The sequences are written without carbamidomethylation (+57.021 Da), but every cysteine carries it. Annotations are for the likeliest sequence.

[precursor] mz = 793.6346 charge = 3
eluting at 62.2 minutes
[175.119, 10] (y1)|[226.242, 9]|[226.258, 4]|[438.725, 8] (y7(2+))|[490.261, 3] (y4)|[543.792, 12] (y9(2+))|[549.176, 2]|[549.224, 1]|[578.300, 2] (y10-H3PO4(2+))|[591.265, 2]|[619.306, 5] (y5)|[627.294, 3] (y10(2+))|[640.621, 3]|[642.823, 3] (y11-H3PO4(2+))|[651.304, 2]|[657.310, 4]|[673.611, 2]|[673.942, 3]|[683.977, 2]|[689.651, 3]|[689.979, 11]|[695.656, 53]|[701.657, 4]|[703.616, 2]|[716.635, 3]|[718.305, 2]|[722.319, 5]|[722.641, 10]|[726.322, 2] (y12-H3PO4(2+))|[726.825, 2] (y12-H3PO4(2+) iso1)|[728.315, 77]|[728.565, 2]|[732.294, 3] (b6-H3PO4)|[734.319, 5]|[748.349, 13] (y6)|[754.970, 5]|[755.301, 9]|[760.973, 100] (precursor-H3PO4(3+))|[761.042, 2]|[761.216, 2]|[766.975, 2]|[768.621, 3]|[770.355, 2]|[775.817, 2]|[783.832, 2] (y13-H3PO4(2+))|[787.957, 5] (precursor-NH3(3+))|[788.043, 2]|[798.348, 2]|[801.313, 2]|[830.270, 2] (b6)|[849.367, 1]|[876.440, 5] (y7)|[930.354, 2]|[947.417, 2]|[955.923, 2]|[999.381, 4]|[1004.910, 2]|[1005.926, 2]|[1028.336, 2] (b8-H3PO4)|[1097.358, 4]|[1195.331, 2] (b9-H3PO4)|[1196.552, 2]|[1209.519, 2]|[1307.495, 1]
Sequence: DFS(ph)REDS(ph)ES(ph)PIKEESLDR
Match probability: 0.90
Modified residues: phosphorylation on S3, phosphorylation on S7 and phosphorylation on S9
Formula: C88H142N25O46P3
Calculated monoisotopic mass: 2377.8754 Da
Share of listed intensity explained: 40%
Order not fixed by the main ion series: D1-D6, S7-E8, P10-I11, S15-D17

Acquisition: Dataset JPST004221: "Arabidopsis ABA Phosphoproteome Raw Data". Sample species: Arabidopsis thaliana. Conditions of this sample: strain: Col-0; genotype: wild type; material: root; treatment: abscisic acid (ABA); dose: 50 µM; time: 0 min; extract: phosphopeptide enrichment (HAMMOC). For digestion, trypsin was used. Instrument: Q Exactive, HCD.